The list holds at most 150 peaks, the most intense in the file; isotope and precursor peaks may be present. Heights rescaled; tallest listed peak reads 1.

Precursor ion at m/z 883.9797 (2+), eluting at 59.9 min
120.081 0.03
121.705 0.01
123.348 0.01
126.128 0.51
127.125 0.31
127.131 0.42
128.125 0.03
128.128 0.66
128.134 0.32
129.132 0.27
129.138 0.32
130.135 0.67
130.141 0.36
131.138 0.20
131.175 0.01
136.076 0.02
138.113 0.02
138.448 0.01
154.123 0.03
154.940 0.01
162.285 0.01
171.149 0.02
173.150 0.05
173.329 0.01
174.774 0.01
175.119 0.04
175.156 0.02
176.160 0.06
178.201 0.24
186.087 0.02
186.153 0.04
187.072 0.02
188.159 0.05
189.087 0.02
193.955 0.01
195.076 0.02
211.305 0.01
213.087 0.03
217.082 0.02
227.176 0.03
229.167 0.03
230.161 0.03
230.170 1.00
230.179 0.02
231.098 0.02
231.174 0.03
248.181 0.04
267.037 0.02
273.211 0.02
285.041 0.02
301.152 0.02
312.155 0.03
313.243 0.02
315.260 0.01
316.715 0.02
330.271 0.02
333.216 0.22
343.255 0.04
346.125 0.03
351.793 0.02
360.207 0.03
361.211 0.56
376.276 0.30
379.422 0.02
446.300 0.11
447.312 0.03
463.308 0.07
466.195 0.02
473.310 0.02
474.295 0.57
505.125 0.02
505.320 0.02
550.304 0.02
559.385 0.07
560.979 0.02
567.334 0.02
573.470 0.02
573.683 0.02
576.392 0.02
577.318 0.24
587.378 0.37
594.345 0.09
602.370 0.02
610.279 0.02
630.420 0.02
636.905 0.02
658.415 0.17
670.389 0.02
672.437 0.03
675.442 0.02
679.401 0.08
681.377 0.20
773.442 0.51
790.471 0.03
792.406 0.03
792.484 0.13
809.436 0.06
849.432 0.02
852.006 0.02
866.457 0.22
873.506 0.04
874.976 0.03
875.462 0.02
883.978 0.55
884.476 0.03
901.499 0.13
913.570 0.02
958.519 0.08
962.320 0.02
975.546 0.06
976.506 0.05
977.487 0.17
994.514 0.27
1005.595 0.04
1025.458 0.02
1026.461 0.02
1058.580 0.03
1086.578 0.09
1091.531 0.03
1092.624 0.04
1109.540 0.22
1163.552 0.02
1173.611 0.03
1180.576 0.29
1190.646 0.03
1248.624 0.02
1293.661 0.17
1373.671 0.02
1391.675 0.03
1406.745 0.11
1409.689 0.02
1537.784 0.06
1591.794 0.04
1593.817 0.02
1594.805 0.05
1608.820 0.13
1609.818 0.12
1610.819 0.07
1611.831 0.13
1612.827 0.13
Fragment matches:
376.276  y1 +K[TMT6plex]
594.345  y2 +W[Dioxidation]
681.377  y3 +S
809.436  y4 +Q
866.457  y5 +G
994.514  y6 +Q
1109.540  y7 +D
1180.576  y8 +A
1293.661  y9 +L
1406.745  y10 +L
361.211  b1 +[TMT6plex]-M
474.295  b2 +L
587.378  b3 +L
658.415  b4 +A
773.442  b5 +D
901.499  b6 +Q
958.519  b7 +G
1086.578  b8 +Q
1173.611  b9 +S
1391.675  b10 +W[Dioxidation]
577.318  y2-NH3
792.406  y4-NH3
849.432  y5-NH3
976.506  y6-H2O
977.487  y6-NH3
1091.531  y7-H2O
1163.552  y8-NH3
1373.671  b10-H2O
333.216  a1
446.300  a2
559.385  a3
630.420  a4
873.506  a6
1058.580  a8
874.976  p-H2O^2
875.462  p-NH3^2
883.978  p^2
186.087  int(QG)
187.072  int(AD)
227.176  int(LL)
230.170  tag ion
126.128  reporter ion
127.125  reporter ion
127.131  reporter ion
128.125  reporter ion
128.128  reporter ion
128.134  reporter ion
129.132  reporter ion
129.138  reporter ion
130.135  reporter ion
130.141  reporter ion
131.138  reporter ion
231.174  tag ion M+1
884.476  p^2 M+1
Sequences that fit: {"[TMT6plex]-MLLADQGQSW[Dioxidation]K[TMT6plex]": "90%"}
Theoretical neutral mass: 1765.9439 Da; Bonds covered: 10 of 10; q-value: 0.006; Order taken from the database: none

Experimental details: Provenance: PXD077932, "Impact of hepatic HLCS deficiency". Sample species: Mus musculus. Sample details: run type: fraction series; material: liver; genotype: Hlcs floxed; time: 24 h fasted; tmt mix: eGFP-injected control and iCre-injected Hlcs liver knockout; fraction: 12. Enzymatic digestion was performed using trypsin. For these measurements the instrument was Orbitrap Fusion Lumos and fragmentation was done by HCD.